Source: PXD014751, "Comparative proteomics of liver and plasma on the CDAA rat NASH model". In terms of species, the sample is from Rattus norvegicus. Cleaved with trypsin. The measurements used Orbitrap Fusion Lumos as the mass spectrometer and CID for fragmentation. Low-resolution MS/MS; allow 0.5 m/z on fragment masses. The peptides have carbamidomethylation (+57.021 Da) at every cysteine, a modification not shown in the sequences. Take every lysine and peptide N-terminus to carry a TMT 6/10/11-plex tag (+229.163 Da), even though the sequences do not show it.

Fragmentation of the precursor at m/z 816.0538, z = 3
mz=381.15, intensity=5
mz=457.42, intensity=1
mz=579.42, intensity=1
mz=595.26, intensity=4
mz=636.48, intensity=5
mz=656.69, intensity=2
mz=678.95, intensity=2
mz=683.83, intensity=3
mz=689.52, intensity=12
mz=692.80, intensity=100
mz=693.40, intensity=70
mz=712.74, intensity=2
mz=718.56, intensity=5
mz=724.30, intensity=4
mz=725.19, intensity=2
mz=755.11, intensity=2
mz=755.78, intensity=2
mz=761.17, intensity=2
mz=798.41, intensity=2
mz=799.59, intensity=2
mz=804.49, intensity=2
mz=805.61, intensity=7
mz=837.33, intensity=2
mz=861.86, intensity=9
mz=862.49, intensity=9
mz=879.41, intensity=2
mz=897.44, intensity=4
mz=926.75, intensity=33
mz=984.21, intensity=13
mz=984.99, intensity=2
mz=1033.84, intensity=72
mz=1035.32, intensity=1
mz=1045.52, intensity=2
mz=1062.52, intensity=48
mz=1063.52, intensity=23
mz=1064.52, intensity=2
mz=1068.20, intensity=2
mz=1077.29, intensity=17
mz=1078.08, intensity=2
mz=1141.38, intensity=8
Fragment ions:
  381.15 y3 +SQF
  595.26 y5 +DV
  724.30 y6 +E
  837.33 y7 +L
  1062.52 y9 +PQ
  692.80 b9++
  805.61 b11++ +PQ
  861.86 b12++ +L
  926.75 b13++ +E
  984.21 b14++ +D
  1033.84 b15++ +V
  1077.29 b16++ +S
  1141.38 b17++ +Q
  683.83 b9-H2O++
  725.19 y6 isotope
  1063.52 y9 isotope
Sequences that fit:
* YCGFREDNIPQLEDVSQF	almost certain, 99%
Molecular formula: C105[13C]4H161N26[15N]O35S; Calculated mass: 2445.1474 Da; Error: -3.2 ppm; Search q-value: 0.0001; Protein: Phenylalanine-4-hydroxylase (Pah, P04176); Residues: 216-233; Species: Rattus norvegicus; Precursor neutral mass: 2445.140 Da; Termini: one end was not made by the enzyme